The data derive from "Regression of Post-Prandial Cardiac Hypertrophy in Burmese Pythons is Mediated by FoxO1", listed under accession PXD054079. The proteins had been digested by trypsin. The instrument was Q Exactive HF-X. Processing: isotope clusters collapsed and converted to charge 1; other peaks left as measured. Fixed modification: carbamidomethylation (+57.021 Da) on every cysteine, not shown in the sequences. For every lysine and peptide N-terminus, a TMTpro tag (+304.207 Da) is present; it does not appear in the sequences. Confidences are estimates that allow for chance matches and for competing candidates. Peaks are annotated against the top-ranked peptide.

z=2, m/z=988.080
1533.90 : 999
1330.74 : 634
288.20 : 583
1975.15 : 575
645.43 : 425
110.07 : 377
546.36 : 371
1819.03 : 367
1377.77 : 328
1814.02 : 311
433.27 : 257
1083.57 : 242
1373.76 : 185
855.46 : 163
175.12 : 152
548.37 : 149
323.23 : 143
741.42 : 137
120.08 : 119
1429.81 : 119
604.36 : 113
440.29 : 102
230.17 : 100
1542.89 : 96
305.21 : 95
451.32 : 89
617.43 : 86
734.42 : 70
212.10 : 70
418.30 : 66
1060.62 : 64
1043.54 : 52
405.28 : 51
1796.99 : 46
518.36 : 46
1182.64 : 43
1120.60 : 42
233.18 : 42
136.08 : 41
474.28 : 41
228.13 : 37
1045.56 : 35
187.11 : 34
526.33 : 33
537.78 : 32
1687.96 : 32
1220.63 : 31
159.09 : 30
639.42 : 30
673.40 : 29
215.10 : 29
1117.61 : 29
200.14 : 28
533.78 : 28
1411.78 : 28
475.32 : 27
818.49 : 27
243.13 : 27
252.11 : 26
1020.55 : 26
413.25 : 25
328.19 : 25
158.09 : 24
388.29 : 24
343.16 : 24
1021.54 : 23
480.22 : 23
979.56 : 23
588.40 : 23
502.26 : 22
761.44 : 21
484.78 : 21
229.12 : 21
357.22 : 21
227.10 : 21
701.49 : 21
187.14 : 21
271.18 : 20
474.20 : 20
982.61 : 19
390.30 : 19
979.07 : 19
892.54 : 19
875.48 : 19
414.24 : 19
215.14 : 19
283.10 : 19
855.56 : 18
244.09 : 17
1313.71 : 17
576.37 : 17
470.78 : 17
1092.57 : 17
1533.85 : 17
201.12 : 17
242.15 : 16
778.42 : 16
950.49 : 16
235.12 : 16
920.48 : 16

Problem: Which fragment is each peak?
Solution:
* 175.12 = y1 +R
* 288.20 = y2 +I
* 734.42 = y6
* 950.49 = y8 +SE
* 1120.60 = y10 +GL
* 1330.74 = y12 +PL
* 1429.81 = y13 +V
* 1542.89 = y14 +L
* 433.27 = b1 +Q
* 546.36 = b2 +L
* 645.43 = b3 +V
* 855.56 = b5 +PL
* 1687.96 = b13
* 158.09 = y1-17
* 271.18 = y2-17
* 1045.56 = y9-18
* 1313.71 = y12-17
* 1411.78 = y13-18
* 405.28 = a1
* 518.36 = a2
* 617.43 = a3
* 979.07 = p-18^2+
* 979.56 = p-17^2+
* 1975.15 = p
* 120.08 = imm(F)
* 305.21 = whole tag

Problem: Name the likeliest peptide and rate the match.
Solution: {"QLVPLGLSEFALDIR": 0.99}

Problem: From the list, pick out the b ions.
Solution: b1, b2, b3, b5 and b13.

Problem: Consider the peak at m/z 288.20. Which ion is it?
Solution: m/z: 288.20 | Ion: y2 | Description: the last 2 residues (IR), charge 1+